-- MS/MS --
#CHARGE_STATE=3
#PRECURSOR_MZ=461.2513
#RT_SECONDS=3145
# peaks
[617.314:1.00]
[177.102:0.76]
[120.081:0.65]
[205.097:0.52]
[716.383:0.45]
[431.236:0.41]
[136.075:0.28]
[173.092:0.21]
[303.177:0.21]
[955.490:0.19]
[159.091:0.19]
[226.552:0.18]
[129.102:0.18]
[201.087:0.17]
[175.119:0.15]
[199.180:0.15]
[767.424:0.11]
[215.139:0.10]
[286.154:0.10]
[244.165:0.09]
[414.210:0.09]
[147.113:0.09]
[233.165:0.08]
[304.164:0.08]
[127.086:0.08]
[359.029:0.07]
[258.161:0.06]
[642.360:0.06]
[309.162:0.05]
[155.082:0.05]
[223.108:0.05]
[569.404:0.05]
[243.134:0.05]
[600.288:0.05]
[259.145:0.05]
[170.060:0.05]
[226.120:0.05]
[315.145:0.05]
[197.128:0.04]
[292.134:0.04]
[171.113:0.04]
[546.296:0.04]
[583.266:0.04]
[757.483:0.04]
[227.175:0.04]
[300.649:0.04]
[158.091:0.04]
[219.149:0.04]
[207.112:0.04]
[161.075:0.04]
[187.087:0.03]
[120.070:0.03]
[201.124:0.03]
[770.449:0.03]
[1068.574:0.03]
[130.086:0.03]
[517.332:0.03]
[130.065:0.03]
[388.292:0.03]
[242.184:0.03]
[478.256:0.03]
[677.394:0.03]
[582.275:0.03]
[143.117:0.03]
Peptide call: AEIIGMSYEIKK (confidence 90%)
Mods: none
Formula: C62H104N14O19S
Calculated mass: 1380.7323 Da
Precursor mass error: -0.2 ppm
Matched intensity: 17%
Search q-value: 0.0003
From protein: Elongation factor Tu (tuf, A0ABX5QRM1)
Position in protein: 247-258
Neutral mass: 1380.732 Da
Specificity: one end was not made by the enzyme
Residues the ladder does not order: A1-E2, G5-M6, S7-Y8, I10-K11
Fragment assignments:
* 129.102 = y1-H2O
* 130.086 = y1-NH3
* 136.075 = immonium Y
* 147.113 = y1
* 173.092 = a2
* 201.087 = b2
* 388.292 = y3
* 517.332 = y4
* 767.424 = y6
* 955.490 = y8
* 1068.574 = y9

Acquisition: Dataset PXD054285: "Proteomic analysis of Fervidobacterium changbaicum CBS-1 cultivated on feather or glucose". Sample source (organism): Fervidobacterium changbaicum. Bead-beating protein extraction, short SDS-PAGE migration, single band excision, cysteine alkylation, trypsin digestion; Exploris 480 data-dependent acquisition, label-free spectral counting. Proteolytic enzyme: trypsin. Instrument: Orbitrap Exploris 480.